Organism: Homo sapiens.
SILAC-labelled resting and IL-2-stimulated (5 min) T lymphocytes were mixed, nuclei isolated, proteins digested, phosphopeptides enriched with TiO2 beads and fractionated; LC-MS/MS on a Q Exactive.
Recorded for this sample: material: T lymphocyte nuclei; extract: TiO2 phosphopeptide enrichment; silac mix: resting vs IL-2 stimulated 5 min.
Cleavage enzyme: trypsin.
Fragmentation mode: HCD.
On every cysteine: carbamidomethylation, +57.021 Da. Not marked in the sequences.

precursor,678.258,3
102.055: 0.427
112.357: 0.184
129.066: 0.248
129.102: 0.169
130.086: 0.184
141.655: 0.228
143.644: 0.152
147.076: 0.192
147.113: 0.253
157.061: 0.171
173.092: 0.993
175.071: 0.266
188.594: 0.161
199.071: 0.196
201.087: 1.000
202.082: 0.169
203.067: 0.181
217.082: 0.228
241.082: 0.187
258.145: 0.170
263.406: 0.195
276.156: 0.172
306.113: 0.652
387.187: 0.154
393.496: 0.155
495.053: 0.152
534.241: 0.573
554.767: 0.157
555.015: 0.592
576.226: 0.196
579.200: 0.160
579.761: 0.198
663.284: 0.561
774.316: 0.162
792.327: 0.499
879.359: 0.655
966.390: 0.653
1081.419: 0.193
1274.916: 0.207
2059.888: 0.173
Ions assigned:
147.113: y1 +K
276.156: y2 +E
534.241: y4 +EE
663.284: y5 +E
792.327: y6 +E
879.359: y7 +S
966.390: y8 +S
1081.419: y9 +D
201.087: b2 +AE
576.226: b6
129.102: y1-H2O
130.086: y1-NH3
258.145: y2-H2O
387.187: y3-H2O
774.316: y6-H2O
173.092: a2
147.076: int(SS-CO)
157.061: int(SS-H2O)
175.071: int(SS)
199.071: int(ES-H2O)
202.082: int(SN)
203.067: int(SD)
217.082: int(ES)
102.055: immonium E
Proposed sequence: AESSNSSSSDDSSEEEEEK (0.99)
PTMs: none
Monoisotopic mass: 2031.7512 Da
Share of listed intensity explained: 69%
Bond coverage: 10 of 18
Protein: Nucleolar and coiled-body phosphoprotein 1 (NOLC1, Q14978)
Taxon: Homo sapiens